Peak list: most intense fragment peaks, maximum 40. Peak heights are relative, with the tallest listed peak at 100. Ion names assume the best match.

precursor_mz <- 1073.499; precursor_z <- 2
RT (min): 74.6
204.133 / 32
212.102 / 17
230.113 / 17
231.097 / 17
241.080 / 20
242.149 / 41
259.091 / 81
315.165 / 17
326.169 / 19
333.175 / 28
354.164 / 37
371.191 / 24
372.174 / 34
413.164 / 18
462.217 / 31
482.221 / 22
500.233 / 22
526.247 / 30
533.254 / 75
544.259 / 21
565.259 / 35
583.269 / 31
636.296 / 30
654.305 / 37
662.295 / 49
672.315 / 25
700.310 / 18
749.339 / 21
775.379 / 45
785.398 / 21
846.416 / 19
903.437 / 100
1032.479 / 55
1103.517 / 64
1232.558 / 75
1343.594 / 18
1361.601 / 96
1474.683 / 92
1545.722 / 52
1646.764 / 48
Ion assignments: 204.133: y2, 333.175: y3, 462.217: y4, 533.254: y5, 662.295: y6, 775.379: y7, 846.416: y8, 903.437: y9, 1032.479: y10, 1103.517: y11, 1232.558: y12, 1361.601: y13, 1474.683: y14, 1545.722: y15, 1646.764: y16, 259.091: b2, 372.174: b3, 500.233: b4, 672.315: b6, 785.398: b7, 315.165: y3-H2O, 1343.594: y13-H2O, 241.080: b2-H2O, 354.164: b3-H2O, 482.221: b4-H2O, 583.269: b5-H2O, 654.305: b6-H2O, 231.097: a2, 212.102: int(QT-H2O), 230.113: int(QT), 242.149: int(LQ), 371.191: int(ELQ)
First choice: EELQTALEEAEGALEAEEGK (0.99)
Modifications: none; Elemental formula: C89H144N22O39; Bond coverage: 17 of 19; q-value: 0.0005; Observed mass: 2144.983 Da

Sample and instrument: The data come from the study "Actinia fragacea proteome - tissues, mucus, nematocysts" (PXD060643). The biological source of the sample is Actinia fragacea. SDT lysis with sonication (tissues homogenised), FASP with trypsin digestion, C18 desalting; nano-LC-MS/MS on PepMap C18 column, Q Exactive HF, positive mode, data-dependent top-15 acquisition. Experimental condition: extract: SDT buffer protein extract, trypsin digest. The peptides result from digestion with trypsin. Peptides were fragmented with HCD and the spectra were recorded on Q Exactive HF.